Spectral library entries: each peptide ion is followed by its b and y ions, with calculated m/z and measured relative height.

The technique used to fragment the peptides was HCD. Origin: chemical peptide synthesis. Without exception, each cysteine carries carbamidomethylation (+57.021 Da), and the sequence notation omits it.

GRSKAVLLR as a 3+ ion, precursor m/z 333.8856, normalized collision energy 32
401.287  999 <y3>
175.119  859 <y1>
288.203  480 <y2>
429.257  380 <b4>
500.355  300 <y4>
500.294  200 <b5>
214.130  170 <b2>
571.393  170 <y5>
250.651  160 <b5^2+>
301.162  60 <b3>
215.132  30 <b4^2+>
300.185  30 <b6^2+>
599.362  30 <b6>

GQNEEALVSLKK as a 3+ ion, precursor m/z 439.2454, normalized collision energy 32
475.324  999 <y4>
574.392  709 <y5>
186.087  410 <b2>
275.208  330 <y2>
758.513  270 <y7>
687.476  260 <y6>
887.556  250 <y8>
147.113  180 <y1>
388.292  140 <y3>
287.700  120 <y5^2+>
238.166  90 <y4^2+>
565.824  80 <y10^2+>
344.242  60 <y6^2+>
379.760  60 <y7^2+>
629.253  50 <b6>
508.803  40 <y9^2+>
300.130  30 <b3>
1016.599  30 <y9>
429.173  20 <b4>
444.282  20 <y8^2+>
558.215  20 <b5>
742.337  10 <b7>

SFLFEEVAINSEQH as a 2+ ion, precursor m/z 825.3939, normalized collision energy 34
235.108  999 <b2>
348.192  450 <b3>
156.077  370 <y1>
614.253  370 <y5>
798.374  310 <y7>
500.210  230 <y4>
727.337  230 <y6>
284.135  170 <y2>
897.442  140 <y8>
1026.485  100 <y9>
1155.528  100 <y10>
413.178  90 <y3>
1302.596  80 <y11>
495.260  50 <b4>
624.303  30 <b5>
753.345  30 <b6>
852.414  10 <b7>
1415.680  10 <y12>

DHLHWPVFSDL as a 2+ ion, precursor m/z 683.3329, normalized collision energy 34
689.315  999 <b5>
443.222  769 <b7^2+>
503.236  699 <b4>
393.688  639 <b6^2+>
253.093  599 <b2>
247.129  519 <y2>
885.437  470 <b7>
366.177  360 <b3>
132.102  350 <y1>
516.756  270 <b8^2+>
677.350  240 <y6>
617.786  230 <b10^2+>
786.368  180 <b6>
334.161  170 <y3>
345.161  170 <b5^2+>
481.229  170 <y4>
1032.505  120 <b8>
560.272  80 <b9^2+>
863.430  80 <y7>
1234.564  80 <b10>

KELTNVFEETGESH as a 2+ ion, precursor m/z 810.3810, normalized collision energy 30
156.077  999 <y1>
243.109  739 <y2>
935.374  659 <y8>
530.221  360 <y5>
429.173  290 <y4>
685.388  280 <b6>
371.229  270 <b3>
788.306  270 <y7>
659.263  230 <y6>
1249.533  190 <y11>
1148.485  180 <y10>
1034.443  170 <y9>
258.145  140 <b2>
472.277  120 <b4>
832.456  100 <b7>
1362.617  100 <y12>
961.499  90 <b8>
372.151  80 <y3>
1090.542  80 <b9>
586.320  70 <b5>
1377.653  60 <b12>
1191.589  50 <b10>
1248.611  30 <b11>
596.298  20 <b10^2+>
1464.685  20 <b13>
732.846  10 <b13^2+>

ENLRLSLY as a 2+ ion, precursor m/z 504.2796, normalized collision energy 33
182.081  999 <y1>
713.394  519 <b6>
826.478  470 <b7>
764.466  220 <y6>
651.382  160 <y5>
295.165  150 <y2>
513.278  120 <b4>
878.509  90 <y7>
244.093  70 <b2>
626.362  60 <b5>

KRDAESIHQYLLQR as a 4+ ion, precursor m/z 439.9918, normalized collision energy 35
416.262  999 <y3>
303.178  589 <y2>
469.246  559 <b8^2+>
529.346  509 <y4>
175.119  350 <y1>
533.275  350 <b9^2+>
692.409  320 <y5>
313.167  180 <b8^3+>
479.267  150 <y7^2+>
820.468  140 <y6>
355.853  120 <b9^3+>
800.426  110 <b7>
614.807  90 <b10^2+>
200.619  70 <b3^2+>
400.230  70 <b3>
344.175  50 <b6^2+>
687.342  50 <b6>
579.325  40 <y9^2+>
208.634  30 <y3^2+>
400.717  30 <b7^2+>
957.526  30 <y7>
265.176  20 <y4^2+>
300.659  20 <b5^2+>
410.207  20 <b10^3+>
471.267  20 <b4>
535.809  20 <y8^2+>
543.622  20 <y13^3+>
600.310  20 <b5>
937.485  20 <b8>
236.137  10 <b4^2+>
285.203  10 <b2>
679.365  10 <y11^2+>